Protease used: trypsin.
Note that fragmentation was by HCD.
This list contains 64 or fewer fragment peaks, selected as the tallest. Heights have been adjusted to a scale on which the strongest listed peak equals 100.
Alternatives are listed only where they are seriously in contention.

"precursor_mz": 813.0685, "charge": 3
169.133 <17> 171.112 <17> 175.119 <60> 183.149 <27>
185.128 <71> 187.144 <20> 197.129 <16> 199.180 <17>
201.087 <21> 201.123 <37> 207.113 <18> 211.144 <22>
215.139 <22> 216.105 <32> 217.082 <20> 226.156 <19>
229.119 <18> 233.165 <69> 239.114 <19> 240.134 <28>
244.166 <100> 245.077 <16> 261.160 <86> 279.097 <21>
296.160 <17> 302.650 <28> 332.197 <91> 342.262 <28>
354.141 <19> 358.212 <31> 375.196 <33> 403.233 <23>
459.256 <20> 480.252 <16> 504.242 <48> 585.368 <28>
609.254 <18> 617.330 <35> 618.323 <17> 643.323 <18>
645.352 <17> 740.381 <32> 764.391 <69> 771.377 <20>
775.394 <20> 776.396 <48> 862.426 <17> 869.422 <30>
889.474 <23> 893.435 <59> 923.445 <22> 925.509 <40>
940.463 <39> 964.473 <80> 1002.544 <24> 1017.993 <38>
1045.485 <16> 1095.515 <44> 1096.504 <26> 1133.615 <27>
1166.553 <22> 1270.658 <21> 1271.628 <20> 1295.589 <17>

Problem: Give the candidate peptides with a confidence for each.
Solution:
1. LFAAPPTTTLEEAMAEFLEAER: 99%

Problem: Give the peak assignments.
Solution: 175.12 = y1 | 233.17 = a2 | 240.13 = internal AAP | 261.16 = b2 | 296.16 = internal PPT | 332.20 = b3 | 375.20 = y3 | 403.23 = b4 | 504.24 = y4 | 617.33 = y5 | 764.39 = y6 | 893.44 = y7 | 964.47 = y8 | 1017.99 = y18^2 | 1095.52 = y9 | 1166.55 = y10 | 1295.59 = y11
Another precursor seems to contribute: IAYDEGWMAEHMLIMSVTNPK, 3+, precursor 812.72. Ions: 185.13 = b2 | 244.17 = y2 | 459.26 = y4 | 645.35 = y6 | 776.40 = y7 | 889.47 = y8 | 1270.66 = y11